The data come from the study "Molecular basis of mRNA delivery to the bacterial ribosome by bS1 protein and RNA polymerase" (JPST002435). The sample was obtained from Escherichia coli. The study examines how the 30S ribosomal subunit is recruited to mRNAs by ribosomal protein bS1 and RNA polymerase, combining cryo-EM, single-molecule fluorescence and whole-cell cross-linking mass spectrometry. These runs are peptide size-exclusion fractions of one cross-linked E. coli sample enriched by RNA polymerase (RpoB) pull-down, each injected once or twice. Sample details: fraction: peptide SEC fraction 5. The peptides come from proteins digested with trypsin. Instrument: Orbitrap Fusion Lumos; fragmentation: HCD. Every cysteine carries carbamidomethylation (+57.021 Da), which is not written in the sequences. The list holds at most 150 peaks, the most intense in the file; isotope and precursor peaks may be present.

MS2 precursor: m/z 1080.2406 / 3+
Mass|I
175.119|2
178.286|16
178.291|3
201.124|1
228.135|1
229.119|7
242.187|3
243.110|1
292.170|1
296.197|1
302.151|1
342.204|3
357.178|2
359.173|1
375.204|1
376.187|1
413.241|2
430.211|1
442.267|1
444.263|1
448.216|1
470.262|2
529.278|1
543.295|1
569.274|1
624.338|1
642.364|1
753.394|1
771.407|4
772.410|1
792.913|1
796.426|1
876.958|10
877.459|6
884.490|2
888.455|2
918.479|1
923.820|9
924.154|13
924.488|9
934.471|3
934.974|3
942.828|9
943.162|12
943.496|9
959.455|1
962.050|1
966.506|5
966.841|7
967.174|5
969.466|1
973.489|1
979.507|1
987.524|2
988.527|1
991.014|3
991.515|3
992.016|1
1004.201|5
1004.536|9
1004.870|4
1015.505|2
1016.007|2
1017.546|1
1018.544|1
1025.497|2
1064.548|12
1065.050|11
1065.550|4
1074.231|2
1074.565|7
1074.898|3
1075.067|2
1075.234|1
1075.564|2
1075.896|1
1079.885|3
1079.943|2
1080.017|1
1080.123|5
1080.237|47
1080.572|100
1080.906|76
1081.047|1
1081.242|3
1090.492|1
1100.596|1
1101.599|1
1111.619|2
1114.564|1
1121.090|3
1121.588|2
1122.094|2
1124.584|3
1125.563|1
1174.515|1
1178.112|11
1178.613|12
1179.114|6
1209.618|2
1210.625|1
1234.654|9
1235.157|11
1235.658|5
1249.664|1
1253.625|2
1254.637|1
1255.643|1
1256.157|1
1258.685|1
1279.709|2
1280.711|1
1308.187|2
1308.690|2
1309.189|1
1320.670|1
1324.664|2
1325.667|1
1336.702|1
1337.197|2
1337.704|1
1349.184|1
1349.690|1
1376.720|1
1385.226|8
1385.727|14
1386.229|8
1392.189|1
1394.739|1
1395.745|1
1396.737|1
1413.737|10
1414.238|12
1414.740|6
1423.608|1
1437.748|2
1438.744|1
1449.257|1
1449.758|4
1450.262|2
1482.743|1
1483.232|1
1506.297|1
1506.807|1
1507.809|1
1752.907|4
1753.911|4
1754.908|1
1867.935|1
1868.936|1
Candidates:
  VEIAGPGFINIFLDPAFLAEHVQQALASDR (99%)
Modifications: none
Monoisotopic mass: 3237.6822 Da
Precursor error: +5.5 ppm
Explained intensity: 79%
Cleavages seen: 22 of 29
Source protein: Arginine--tRNA ligase (argS, Q8XCH2)
Position in protein: 75-104
Order not fixed by the main ion series: V1-E2, P15-A16, Q23-L26, A27-D29
Peak labels: 175.12 y1, 201.12 a2, 228.14 int(IN), 229.12 b2, 302.15 int(PGF), 342.20 b3, 359.17 int(GPGF), 375.20 int(FIN), 376.19 int(FLD), 413.24 b4, 430.21 y4-H2O, 442.27 a5, 448.22 y4, 470.26 b5, 529.28 int(PGFIN), 543.30 y5-H2O, 624.34 b7, 642.36 int(PGFINI), 753.39 b8-H2O, 771.41 b8, 772.41 b8 13C, 792.91 y14++, 876.96 y16++, 877.46 y16++ 13C, 884.49 b9, 888.46 y8, 934.47 y17++, 934.97 y17++ 13C, 966.51 y27+++, 966.84 y27+++ 13C, 967.17 y27+++ 13C2, 987.52 y9, 988.53 y9 13C, 991.01 y18++, 991.52 y18++ 13C, 992.02 y18++ 13C2, 1004.20 y28+++, 1004.54 y28+++ 13C, 1004.87 y28+++ 13C2, 1064.55 y19++, 1065.05 y19++ 13C, 1065.55 y19++ 13C2, 1074.23 p-H2O+++, 1074.57 p-NH3+++, 1074.90 p-NH3+++ 13C, 1075.23 p-NH3+++ 13C2, 1075.56 p-NH3+++ 13C3, 1080.24 p+++, 1080.57 p+++ 13C, 1080.91 p+++ 13C2, 1081.24 p+++ 13C3, 1111.62 b11, 1121.09 y20++, 1121.59 y20++ 13C, 1122.09 y20++ 13C2, 1124.58 y10, 1178.11 y21++, 1178.61 y21++ 13C, 1179.11 y21++ 13C2, 1234.65 y22++, 1235.16 y22++ 13C, 1235.66 y22++ 13C2, 1253.63 y11, 1254.64 y11 13C, 1255.64 y11 13C2, 1258.69 b12, 1308.19 y23++, 1308.69 y23++ 13C, 1309.19 y23++ 13C2, 1324.66 y12, 1325.67 y12 13C, 1336.70 y24++, 1337.20 y24++ 13C, 1337.70 y24++ 13C2, 1376.72 y25-NH3++, 1385.23 y25++, 1385.73 y25++ 13C, 1386.23 y25++ 13C2, 1413.74 y26++, 1414.24 y26++ 13C, 1414.74 y26++ 13C2, 1437.75 y13, 1438.74 y13 13C, 1449.26 y27++, 1449.76 y27++ 13C, 1450.26 y27++ 13C2, 1752.91 y16, 1753.91 y16 13C, 1754.91 y16 13C2, 1867.94 y17, 1868.94 y17 13C
Looks chimeric with: GINESDMVLMPDASTAVIDPFFADSTLIIR, charge 3, m/z 1080.21; its peaks: 959.46 b9, 1090.49 b10, 1279.71 y11, 1394.74 y12